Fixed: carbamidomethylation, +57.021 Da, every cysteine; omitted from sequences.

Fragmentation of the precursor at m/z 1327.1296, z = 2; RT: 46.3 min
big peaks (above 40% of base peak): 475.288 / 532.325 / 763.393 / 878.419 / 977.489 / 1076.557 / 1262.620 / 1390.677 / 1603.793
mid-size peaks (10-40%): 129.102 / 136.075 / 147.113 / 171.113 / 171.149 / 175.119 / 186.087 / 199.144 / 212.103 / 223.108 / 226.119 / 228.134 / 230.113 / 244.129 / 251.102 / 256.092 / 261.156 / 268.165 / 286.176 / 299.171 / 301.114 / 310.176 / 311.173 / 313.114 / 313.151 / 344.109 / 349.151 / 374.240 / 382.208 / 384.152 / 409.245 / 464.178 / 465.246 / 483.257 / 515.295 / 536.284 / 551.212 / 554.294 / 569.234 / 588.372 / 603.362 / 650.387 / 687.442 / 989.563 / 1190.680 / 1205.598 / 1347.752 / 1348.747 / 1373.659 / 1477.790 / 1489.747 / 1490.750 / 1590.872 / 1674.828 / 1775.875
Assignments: 175.119 y1 +R; 532.325 y4 +PFL; 603.362 y5 +A; 763.393 y6 +C; 878.419 y7 +D; 977.489 y8 +V; 1076.557 y9 +V; 1205.598 y10 +E; 1262.620 y11 +G; 1390.677 y12 +Q; 1489.747 y13 +V; 1603.793 y14 +N; 1674.828 y15 +A; 199.144 b2 +VV; 286.176 b3 +S; 515.295 y4-NH3; 268.165 b3-H2O; 171.149 a2; 186.087 GQ internal; 223.108 SY-CO internal; 228.134 VQ internal; 251.102 SY internal; 301.114 GQD internal; 349.151 YGQ internal; 464.178 YGQD internal; 136.075 Y immonium; 1490.750 y13 iso1
Assignment: VVSYGQDETANVQGEVVDCAPFLR, 99%
Modifications: only the fixed ones
Chemical formula: C114H177N31O40S
Theoretical neutral mass: 2652.2490 Da
Error: -1.6 ppm
Bonds covered: 15 of 23
Source protein: UDP-N-acetylmuramoyl-tripeptide--D-alanyl-D-alanine ligase (murF, A0A2A6EIR3)
Protein positions: 229-252
Species: Prevotella intermedia
Measured neutral mass: 2652.245 Da
Residues the ladder does not order: Y4-T9, P21-L23

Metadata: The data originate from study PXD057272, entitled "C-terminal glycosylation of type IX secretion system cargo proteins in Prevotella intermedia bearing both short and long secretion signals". This one is from Prevotella intermedia ATCC 25611 = DSM 20706. The sample: strain: ATCC 25611; medium: brain-heart infusion and tryptic soy broth with hemin, vitamin K and cysteine; time: 24 h growth. The peptides result from digestion with trypsin. The data come from Orbitrap Fusion Lumos.